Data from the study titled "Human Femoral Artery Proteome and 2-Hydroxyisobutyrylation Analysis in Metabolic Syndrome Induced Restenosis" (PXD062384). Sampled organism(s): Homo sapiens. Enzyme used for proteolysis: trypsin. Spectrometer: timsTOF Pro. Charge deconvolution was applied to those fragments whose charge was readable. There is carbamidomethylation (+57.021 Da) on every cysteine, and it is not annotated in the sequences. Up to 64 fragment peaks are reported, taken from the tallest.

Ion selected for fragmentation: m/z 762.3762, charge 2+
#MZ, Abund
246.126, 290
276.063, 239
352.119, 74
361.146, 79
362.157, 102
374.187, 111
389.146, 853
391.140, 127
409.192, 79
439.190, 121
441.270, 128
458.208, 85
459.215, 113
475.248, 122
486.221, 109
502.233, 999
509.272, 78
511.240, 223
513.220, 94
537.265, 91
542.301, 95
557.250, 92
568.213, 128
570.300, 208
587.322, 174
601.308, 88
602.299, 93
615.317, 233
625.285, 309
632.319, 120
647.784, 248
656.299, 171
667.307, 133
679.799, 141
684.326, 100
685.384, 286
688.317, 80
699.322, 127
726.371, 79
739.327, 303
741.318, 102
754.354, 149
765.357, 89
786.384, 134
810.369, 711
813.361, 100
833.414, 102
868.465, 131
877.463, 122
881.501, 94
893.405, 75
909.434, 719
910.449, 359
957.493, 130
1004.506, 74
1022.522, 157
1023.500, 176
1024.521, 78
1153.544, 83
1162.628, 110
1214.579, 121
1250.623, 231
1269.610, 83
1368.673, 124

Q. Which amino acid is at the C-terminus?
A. Residue: histidine (H).

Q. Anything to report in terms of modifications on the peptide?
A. None.

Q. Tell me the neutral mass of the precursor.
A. (m/z − 1.00728) × 2 = 1522.738 Da.

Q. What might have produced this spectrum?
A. ICDLLVANNHFAH, confident

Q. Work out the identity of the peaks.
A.
b4 502.233
b3 389.146
y8 909.434
y7 810.369
y5 625.285
y6 739.327
a2 246.126
int CD 276.063
b5 615.317
y11 1250.623
y4 511.240
a5 587.322
y9 1022.522
int DLLV 441.270
b12 1368.673
y3 374.187
int NNHF 513.220

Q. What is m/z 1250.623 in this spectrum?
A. It is y11 at m/z 1250.623: the last 11 residues (DLLVANNHFAH), charge 1+.